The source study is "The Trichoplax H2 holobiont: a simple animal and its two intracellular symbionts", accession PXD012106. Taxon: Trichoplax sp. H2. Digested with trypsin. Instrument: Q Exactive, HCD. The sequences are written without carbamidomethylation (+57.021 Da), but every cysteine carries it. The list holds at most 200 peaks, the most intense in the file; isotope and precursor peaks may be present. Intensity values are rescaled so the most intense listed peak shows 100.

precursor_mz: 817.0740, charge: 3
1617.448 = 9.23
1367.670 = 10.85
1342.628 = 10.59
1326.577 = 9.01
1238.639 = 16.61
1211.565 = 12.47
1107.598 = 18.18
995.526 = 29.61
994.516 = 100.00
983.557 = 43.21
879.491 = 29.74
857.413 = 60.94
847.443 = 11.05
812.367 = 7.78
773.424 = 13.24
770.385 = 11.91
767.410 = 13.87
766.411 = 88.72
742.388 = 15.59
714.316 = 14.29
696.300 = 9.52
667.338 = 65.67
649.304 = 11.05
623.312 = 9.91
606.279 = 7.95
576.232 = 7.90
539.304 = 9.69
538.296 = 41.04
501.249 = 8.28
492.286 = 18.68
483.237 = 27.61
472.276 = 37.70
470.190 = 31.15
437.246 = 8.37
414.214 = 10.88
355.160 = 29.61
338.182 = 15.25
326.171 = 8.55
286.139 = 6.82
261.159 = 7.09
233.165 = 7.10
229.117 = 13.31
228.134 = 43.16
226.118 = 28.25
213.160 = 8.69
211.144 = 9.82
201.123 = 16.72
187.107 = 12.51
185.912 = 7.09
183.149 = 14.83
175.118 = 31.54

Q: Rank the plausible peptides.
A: INWSLQDPQEMIDIVETVYR
ID confidence: very strong, 99%
Alternative assignments: n/a

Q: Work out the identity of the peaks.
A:
175.118 y1
338.182 y2
437.246 y3
538.296 y4
667.338 y5
766.411 y6
879.491 y7
994.516 y8
1107.598 y9
1238.639 y10
1367.670 y11
228.134 b2
414.214 b3
501.249 b4
742.388 b6
857.413 b7
1211.565 b10
1342.628 b11
483.237 b4-H2O
201.123 int(SL)
213.160 int(IV)
226.118 int(PQ)
229.117 int(ID)
355.160 int(PQE)
470.190 int(DPQE)
539.304 y4 isotope
767.410 y6 isotope
995.526 y8 isotope